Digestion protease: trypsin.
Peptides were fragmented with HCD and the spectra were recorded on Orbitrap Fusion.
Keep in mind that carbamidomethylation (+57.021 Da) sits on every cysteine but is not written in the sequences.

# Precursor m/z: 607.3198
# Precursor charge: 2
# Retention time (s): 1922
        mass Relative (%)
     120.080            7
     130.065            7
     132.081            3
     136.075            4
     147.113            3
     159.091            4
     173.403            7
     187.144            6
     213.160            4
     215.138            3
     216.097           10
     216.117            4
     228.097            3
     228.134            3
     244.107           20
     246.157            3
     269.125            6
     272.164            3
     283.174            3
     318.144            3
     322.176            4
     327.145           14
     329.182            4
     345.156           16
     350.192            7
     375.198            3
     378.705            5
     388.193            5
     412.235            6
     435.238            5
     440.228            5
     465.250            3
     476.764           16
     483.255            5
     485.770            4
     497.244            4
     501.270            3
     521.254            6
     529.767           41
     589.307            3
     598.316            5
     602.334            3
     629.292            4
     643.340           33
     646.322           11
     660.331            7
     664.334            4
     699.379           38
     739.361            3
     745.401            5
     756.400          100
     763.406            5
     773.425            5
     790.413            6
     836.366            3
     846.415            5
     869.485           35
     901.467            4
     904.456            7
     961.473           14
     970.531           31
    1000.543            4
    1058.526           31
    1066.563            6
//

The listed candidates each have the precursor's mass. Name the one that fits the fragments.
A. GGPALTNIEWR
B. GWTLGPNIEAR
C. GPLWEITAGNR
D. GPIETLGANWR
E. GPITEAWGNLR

Candidate B. Matched fragment ions of the b and y series: 0 for A, 12 for B, 0 for C, 0 for D and 0 for E.

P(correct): 0.99
Peaks accounted for:
- 159.091: imm(W)
- 187.144: int TL-CO
- 215.138: int TL
- 216.117: a2+
- 228.134: int NI
- 244.107: b2+
- 246.157: y2+
- 269.125: int GPN
- 327.145: b3-H2O+
- 345.156: b3+
- 350.192: y6++
- 375.198: y3+
- 378.705: y7++
- 440.228: b4-H2O+
- 476.764: y9-H2O++
- 485.770: y9++
- 497.244: b5-H2O+
- 598.316: parent-H2O++
- 602.334: y5+
- 699.379: y6+
- 756.400: y7+
- 869.485: y8+
- 970.531: y9+
Looks chimeric with: SQIATYVPGNFPDNVAK (3+), giving y1+ 147.113, b2+ 216.097, b3+ 329.182, b5+ 501.270, y6+ 643.340, b6+ 664.334, y7+ 790.413, y8+ 904.456, y9+ 961.473, y10+ 1058.526